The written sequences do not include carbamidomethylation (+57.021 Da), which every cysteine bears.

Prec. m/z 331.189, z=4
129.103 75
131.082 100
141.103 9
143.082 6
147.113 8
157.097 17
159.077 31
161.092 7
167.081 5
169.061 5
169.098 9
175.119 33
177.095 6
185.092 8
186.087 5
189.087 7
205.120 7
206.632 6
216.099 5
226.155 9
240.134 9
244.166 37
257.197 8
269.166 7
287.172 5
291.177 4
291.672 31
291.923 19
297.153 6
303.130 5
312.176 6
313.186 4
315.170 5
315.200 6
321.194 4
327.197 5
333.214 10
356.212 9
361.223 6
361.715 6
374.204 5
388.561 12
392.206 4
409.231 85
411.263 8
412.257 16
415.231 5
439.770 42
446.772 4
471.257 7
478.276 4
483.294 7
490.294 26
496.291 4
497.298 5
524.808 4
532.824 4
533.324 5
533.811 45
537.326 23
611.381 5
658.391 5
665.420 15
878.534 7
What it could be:
#1 SAPSTGGVKKPHR 99%
Modified residues: none | Elemental formula: C56H96N20O17 | Calculated mass: 1320.7262 Da | Bonds covered: 10 of 12
Matched peaks: y(1) +R 175.119, y(2) +H 312.176, y(3) +P 409.231, y(3)^2+ 205.120, y(4) +K 537.326, y(4)^2+ 269.166, y(5) +K 665.420, y(5)^2+ 333.214, y(7)^2+ +GV 411.263, y(8) +G 878.534, y(8)^2+ 439.770, y(9)^2+ +T 490.294, y(9)^3+ 327.197, y(10)^2+ +S 533.811, y(10)^3+ 356.212, y(11)^3+ +P 388.561, y(11)^4+ 291.672, b(2) +SA 159.077, y(3)-NH3 392.206, y(10)-H2O^2+ 524.808, a(2) 131.082, int. GV-CO 129.103, int. AP-CO 141.103, int. GV 157.097, int. ST-CO 161.092, int. PS-H2O 167.081, int. AP 169.098, int. PS 185.092, int. ST 189.087, int. TGG 216.099, int. KP 226.155, int. KK 257.197, int. STGG 303.130, y(11)^4+ isotope 291.923
Likely co-fragmented peptide: GQKTPAQKAPAPK [z=4] - y(1) 147.113, b(2) 186.087, y(2) 244.166, y(3) 315.200, y(4) 412.257, b(4) 415.231, y(5) 483.294

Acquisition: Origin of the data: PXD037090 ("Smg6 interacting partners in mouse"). Sample from Mus musculus. Experimental condition: material: testis lysate; treatment: immunoprecipitation with anti-SMG6. Protein digestion was performed with trypsin. Instrument used: LTQ Orbitrap Elite. Fragmentation used: HCD.